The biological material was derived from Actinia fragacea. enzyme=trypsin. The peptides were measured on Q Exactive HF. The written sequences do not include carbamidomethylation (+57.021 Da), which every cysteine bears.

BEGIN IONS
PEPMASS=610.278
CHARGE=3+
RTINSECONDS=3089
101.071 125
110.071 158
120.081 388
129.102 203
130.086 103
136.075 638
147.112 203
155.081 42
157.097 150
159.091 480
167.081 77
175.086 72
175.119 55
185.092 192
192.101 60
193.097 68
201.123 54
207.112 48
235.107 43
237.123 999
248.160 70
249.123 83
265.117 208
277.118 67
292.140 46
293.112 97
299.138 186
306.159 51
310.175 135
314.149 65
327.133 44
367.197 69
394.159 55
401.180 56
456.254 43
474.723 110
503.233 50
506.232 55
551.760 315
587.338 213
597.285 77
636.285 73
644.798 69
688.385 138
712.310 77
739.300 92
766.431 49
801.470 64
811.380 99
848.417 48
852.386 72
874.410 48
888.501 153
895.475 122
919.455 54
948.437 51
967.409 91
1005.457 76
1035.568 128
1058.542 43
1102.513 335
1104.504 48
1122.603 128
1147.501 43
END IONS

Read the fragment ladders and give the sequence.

Charge 3+ and m/z 610.278 put the neutral mass of the precursor at 1827.812 Da.

y fragments, read from the C-terminus, starting with one water and one proton (19.018):
y1 147.112: +128.094 = K
y2 310.175: +163.063 = Y
y3 367.197: +57.022 = G
y5 597.285: +230.088 = possibly E + T (order not shown)
y6 712.310: +115.025 = D
y7 811.380: +99.070 = V
y8 948.437: +137.057 = H
y9 1005.457: +57.020 = G
y10 1102.513: +97.056 = P
The gap from the last y ion to the whole peptide (MH+) is 726.31, which corresponds to a gap, left open

Beginning at a proton (1.007), read the b ions from the N-terminus:
b2 265.117: +264.110 = possibly T + Y (order not shown)
b3 394.159: +129.042 = E

Joining the ladders at b 394.159 and y 1102.513: 333.15 = possibly F + W (order not shown)

Reading, N- to C-terminus: {264.110}E{333.15}PGHVD{230.088}GYK (unresolved stretches are given as masses).

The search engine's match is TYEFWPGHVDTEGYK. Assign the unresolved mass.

264.110 = TY (calculated 264.111)
333.15 = FW (calculated 333.148)
230.088 = TE (calculated 230.090)
Calculated mass 1827.810 Da; observed 1827.812 Da.

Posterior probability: 99%
Peak identities: 110.07 = imm. H, 120.08 = imm. F, 129.10 = y1-H2O, 130.09 = y1-NH3, 136.08 = imm. Y, 147.11 = y1, 155.08 = internal-PG, 159.09 = imm. W, 237.12 = a2, 249.12 = internal-EF-CO, 265.12 = b2, 277.12 = internal-EF, 292.14 = internal-PGH, 293.11 = internal-YE, 310.18 = y2, 367.20 = y3, 394.16 = b3, 474.72 = y8(2+), 503.23 = y9(2+), 506.23 = internal-PGHVD, 551.76 = y10(2+), 597.29 = y5, 636.29 = y11-NH3(2+), 644.80 = y11(2+), 712.31 = y6, 811.38 = y7, 948.44 = y8, 1005.46 = y9, 1102.51 = y10